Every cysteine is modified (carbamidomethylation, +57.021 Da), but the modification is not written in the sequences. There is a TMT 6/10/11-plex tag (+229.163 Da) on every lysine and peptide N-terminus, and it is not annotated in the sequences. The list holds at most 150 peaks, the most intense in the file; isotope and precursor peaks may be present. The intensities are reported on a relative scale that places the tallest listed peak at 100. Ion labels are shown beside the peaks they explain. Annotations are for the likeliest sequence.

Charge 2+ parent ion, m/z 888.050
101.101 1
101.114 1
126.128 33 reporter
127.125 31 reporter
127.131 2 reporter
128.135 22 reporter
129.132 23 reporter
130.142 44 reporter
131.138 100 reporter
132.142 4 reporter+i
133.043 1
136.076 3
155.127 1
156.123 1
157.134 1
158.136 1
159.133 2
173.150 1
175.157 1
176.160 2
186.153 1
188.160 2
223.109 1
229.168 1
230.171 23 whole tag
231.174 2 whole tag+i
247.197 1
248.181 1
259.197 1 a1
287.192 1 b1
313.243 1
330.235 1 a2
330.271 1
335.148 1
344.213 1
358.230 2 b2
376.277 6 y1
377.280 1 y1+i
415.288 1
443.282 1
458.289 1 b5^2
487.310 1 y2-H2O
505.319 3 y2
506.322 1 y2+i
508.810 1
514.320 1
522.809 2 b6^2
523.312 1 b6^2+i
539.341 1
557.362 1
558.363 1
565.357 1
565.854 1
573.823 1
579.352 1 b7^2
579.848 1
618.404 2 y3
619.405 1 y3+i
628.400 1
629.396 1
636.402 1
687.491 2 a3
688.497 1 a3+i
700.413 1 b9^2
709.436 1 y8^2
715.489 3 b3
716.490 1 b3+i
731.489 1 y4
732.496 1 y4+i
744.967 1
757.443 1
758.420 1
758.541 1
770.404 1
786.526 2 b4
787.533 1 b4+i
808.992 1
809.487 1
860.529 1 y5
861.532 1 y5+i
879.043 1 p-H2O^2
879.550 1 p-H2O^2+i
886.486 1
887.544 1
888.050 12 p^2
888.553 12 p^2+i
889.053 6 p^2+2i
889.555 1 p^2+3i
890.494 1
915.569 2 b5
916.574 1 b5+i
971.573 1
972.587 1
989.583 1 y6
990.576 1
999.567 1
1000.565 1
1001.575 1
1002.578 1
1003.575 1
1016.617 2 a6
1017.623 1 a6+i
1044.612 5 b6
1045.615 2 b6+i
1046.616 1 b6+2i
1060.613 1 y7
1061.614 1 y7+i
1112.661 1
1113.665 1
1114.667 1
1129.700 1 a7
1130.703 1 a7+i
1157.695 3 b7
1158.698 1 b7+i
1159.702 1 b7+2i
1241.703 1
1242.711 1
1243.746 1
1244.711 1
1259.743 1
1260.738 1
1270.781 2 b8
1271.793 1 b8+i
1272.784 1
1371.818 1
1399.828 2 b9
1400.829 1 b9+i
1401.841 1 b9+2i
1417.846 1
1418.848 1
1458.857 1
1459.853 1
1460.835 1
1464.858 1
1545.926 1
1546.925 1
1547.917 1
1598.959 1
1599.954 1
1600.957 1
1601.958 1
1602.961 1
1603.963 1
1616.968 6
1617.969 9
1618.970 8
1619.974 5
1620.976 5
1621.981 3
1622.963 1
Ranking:
* GAKAEEILEK (99%)
Chemical formula: C71[13C]12H142N15[15N]3O23; Calculated monoisotopic mass: 1774.0809 Da; Explained intensity: 81%; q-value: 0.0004; Source protein: Large ribosomal subunit protein uL5 (Rpl11, Q9CXW4); Residues: 76-85; Organism: Mus musculus; Order taken from the database: none

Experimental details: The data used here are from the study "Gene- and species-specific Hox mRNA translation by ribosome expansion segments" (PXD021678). Species: Mus musculus. The study asks how a stem-loop in the 5' UTR of mouse Hoxa9 mRNA recruits ribosomes through rRNA expansion segment ES9S. RNA-protein complexes were pulled down with 4xS1m-aptamer fusion RNAs (Hoxa9 elements P3 and P4 in C3H/10T1/2 cell lysate; Hoxa9 IRES180 and an unrelated viral IRES in E11.5 embryo lysate) against an aptamer-only control, and quantified by TMT 6plex. Sample conditions: strain: C3H/10T1/2; material: cell lysate; extract: 4xS1m aptamer RNA pulldown, RNase A eluate. Proteolysis was carried out with trypsin. Which instrument and fragmentation? LTQ Orbitrap Elite and HCD.